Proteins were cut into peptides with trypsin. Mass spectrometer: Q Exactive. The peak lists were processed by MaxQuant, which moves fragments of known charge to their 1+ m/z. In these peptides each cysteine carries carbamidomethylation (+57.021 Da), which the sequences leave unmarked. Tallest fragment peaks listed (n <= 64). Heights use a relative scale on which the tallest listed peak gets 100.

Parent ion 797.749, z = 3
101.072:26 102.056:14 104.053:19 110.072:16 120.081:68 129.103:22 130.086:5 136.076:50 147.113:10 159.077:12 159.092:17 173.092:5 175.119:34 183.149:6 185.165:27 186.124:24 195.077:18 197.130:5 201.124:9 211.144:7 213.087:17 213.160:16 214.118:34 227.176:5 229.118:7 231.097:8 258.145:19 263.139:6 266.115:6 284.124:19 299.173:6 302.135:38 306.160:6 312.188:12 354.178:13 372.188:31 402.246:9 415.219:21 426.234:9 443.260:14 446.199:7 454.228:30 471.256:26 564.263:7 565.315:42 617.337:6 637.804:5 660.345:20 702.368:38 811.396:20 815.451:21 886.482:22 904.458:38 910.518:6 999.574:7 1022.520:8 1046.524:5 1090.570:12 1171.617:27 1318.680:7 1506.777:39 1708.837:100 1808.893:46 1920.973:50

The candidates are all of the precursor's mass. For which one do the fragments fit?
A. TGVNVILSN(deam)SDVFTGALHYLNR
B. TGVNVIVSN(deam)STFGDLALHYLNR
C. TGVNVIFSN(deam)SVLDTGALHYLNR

(B)

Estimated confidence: high
Assigned peaks: 1708.84 [y15]; 120.08 [imm(F)]; 1920.97 [y17]; 136.08 [imm(Y)]; 1808.89 [b18-H2O]; 565.32 [y4]; 1506.78 [y13]; 302.14 [int(VSN(deam))]; 904.46 [y16++]; 702.37 [y5]; 175.12 [y1]; 214.12 [int(VN)]; 372.19 [b4]; 454.23 [b5-NH3]; 185.17 [int(VI-CO)]; 1171.62 [y10]; 471.26 [b5]; 186.12 [int(VN-CO)]; 886.48 [y7]; 415.22 [int(IVSN(deam))]; 815.45 [y6]; 811.40 [y14++]; 284.12 [int(VSN(deam)-H2O)]; 258.15 [b3]; 110.07 [imm(H)]; 213.16 [int(VI)]; 443.26 [a5]; 354.18 [b4-H2O]; 159.08 [b2]; 402.25 [y3]; 201.12 [int(DL-CO)]; 999.57 [y8]; 1318.68 [y11]; 229.12 [int(DL)]